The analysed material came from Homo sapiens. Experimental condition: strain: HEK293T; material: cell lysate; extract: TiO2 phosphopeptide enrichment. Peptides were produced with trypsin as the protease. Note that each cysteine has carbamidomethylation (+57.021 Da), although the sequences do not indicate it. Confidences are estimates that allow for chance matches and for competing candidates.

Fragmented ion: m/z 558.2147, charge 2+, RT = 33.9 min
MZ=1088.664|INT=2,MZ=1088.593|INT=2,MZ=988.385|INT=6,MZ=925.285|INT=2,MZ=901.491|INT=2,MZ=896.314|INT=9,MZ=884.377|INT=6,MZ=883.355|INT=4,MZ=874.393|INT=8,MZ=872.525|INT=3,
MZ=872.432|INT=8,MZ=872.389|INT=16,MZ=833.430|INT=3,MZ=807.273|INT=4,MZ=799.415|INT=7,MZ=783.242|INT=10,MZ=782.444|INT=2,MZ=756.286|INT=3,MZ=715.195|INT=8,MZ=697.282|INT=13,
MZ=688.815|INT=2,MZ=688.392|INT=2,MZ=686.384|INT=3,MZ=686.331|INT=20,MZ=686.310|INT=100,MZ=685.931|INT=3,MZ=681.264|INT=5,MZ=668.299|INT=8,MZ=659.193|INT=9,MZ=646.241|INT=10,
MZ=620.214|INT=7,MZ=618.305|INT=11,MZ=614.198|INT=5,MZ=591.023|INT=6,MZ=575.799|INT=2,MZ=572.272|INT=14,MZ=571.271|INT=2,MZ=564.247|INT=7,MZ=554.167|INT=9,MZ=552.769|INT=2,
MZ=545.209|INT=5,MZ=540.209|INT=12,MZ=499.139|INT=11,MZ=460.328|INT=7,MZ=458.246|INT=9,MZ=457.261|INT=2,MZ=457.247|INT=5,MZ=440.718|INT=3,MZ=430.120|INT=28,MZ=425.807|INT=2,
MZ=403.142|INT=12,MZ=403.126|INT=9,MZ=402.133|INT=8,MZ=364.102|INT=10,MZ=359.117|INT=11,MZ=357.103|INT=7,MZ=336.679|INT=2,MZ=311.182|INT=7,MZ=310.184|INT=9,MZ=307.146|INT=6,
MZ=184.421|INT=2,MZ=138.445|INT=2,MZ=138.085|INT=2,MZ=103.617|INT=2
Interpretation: Y[Phospho]WNDFYK [firm, 99%]
Modifications: phosphorylation on Y1
Monoisotopic mass: 1114.4161 Da
Explained intensity: 37%
Bond coverage: 4 of 6
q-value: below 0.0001
Order not fixed by the main ion series: F5-K7
Ions assigned: 457.247 y3+, 572.272 y4+, 686.310 y5+, 872.389 y6+, 430.120 b2+, 659.193 b4+, 668.299 y5-H2O+, 540.209 internal-NDFY